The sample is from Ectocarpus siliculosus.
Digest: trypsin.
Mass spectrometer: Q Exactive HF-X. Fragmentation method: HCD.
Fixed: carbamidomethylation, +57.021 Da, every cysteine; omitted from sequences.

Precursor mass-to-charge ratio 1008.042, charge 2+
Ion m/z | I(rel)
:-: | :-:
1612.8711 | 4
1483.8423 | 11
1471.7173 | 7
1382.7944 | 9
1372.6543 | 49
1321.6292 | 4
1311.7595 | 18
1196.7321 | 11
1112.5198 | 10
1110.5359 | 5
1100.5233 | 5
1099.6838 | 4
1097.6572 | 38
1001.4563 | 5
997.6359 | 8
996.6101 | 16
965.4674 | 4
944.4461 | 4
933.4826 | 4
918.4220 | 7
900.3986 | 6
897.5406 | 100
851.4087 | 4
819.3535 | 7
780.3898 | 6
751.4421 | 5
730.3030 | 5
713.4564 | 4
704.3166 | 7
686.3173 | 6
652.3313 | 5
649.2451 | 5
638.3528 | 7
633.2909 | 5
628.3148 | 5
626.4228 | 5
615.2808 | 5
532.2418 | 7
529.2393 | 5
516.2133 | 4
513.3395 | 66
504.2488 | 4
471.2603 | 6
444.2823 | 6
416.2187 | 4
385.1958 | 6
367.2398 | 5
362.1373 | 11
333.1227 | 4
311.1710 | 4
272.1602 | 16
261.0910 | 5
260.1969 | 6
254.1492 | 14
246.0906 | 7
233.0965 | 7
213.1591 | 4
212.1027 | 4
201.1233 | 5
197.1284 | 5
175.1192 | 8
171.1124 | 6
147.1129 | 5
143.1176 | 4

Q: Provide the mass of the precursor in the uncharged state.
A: Using (m/z − 1.00728) × 2, the mass is 2014.069 Da.

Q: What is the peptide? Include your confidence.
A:
1. GITMETADVTVPSSLPGVIK (99%)

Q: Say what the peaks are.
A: [(143.1176, "a2"), (147.1129, "y1"), (171.1124, "b2"), (197.1284, "internal VP"), (201.1233, "internal VT"), (213.1591, "internal VI"), (233.0965, "internal TM"), (254.1492, "b3-H2O"), (260.1969, "y2"), (261.0910, "internal ME"), (272.1602, "b3"), (362.1373, "internal TME"), (385.1958, "b4-H2O"), (504.2488, "a5"), (513.3395, "y5"), (532.2418, "b5"), (615.2808, "b6-H2O"), (626.4228, "y6"), (633.2909, "b6"), (686.3173, "b7-H2O"), (713.4564, "y7"), (819.3535, "b8"), (897.5406, "y9"), (918.4220, "b9"), (996.6101, "y10"), (1001.4563, "b10-H2O"), (1097.6572, "y11"), (1100.5233, "b11-H2O"), (1196.7321, "y12"), (1311.7595, "y13"), (1382.7944, "y14"), (1483.8423, "y15"), (1612.8711, "y16")]

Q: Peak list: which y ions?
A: y1, y2, y5, y6, y7, y9, y10, y11, y12, y13, y14, y15 and y16.

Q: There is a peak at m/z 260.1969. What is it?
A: That's y2 at m/z 260.1969, in other words the last 2 residues (IK), charge 1+.

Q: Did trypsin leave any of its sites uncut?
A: No site was missed.